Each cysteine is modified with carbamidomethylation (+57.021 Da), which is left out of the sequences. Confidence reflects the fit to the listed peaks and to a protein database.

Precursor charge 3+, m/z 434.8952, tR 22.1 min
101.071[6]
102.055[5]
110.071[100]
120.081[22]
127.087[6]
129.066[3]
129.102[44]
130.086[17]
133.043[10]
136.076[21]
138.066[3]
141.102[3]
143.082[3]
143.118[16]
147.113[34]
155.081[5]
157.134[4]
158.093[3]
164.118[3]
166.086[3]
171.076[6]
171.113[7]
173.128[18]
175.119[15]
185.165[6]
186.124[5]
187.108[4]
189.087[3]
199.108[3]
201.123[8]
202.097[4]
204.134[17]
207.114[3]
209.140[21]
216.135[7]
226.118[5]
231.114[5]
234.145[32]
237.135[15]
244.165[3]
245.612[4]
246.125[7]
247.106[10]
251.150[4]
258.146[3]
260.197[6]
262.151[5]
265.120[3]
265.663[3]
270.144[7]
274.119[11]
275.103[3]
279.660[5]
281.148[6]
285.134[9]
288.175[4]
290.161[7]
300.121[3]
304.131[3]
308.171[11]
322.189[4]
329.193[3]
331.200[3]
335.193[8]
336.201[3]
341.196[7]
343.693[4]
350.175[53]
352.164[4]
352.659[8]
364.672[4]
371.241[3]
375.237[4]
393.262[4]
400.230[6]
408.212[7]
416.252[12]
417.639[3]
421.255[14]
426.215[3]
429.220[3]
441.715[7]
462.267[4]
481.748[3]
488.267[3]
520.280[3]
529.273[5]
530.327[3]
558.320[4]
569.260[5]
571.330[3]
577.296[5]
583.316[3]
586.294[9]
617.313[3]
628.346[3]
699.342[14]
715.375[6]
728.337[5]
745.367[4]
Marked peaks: 147.11 = y1 +K | 204.13 = y2 +G | 341.20 = y3 +H | 488.27 = y4 +F | 617.31 = y5 +E | 745.37 = y6 +Q | 441.72 = y7++ +H | 583.32 = y10++ +VAL | 237.14 = b2 +HV | 308.17 = b3 +A | 421.26 = b4 +L | 558.32 = b5 +H | 279.66 = b5++ | 343.69 = b6++ +Q | 408.21 = b7++ +E | 481.75 = b8++ +F | 129.10 = y1-H2O | 130.09 = y1-NH3 | 186.12 = y2-H2O | 187.11 = y2-NH3 | 728.34 = y6-NH3 | 364.67 = y6-NH3++ | 290.16 = b3-H2O | 209.14 = a2 | 393.26 = a4 | 429.22 = precursor-NH3+++ | 322.19 = internal ALH | 101.07 = imm. Q | 102.06 = imm. E | 110.07 = imm. H | 120.08 = imm. F
Proposed sequence: HVALHQEFHGK
Probability correct: 99%
Elemental formula: C59H87N19O15 | Mass error: +0.7 ppm

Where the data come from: Organisms in this study: Homo sapiens and Mus musculus. The sample: material: pancreatic islets. The sample was digested using trypsin. Acquisition details: instrument Q Exactive, fragmentation HCD.